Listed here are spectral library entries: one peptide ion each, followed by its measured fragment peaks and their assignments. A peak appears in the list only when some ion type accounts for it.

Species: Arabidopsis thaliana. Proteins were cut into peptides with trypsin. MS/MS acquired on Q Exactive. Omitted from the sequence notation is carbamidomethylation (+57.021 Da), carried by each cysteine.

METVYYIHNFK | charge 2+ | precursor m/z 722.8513
344.130 32 b3-18
362.140 25 b3
408.229 22 y3
492.752 12 y7^2
528.259 18 y4-17
545.286 42 y4
577.278 8 YYIH internal
658.373 27 y5
821.429 54 y6
984.497 100 y7
1083.564 34 y8
1184.612 42 y9
Probability: 0.99

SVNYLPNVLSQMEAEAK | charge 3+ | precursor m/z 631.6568
311.171 25 PNV internal
347.188 6 y3
391.199 17 NYL internal
464.217 18 b4
490.269 15 VNYL internal
547.281 13 y5
577.304 20 b5
678.312 30 y6
788.370 12 y7-18
806.378 15 y7
887.475 22 b8
893.408 100 y8
988.492 10 y9-18
1006.494 35 y9
1316.652 37 y12
Probability: 0.99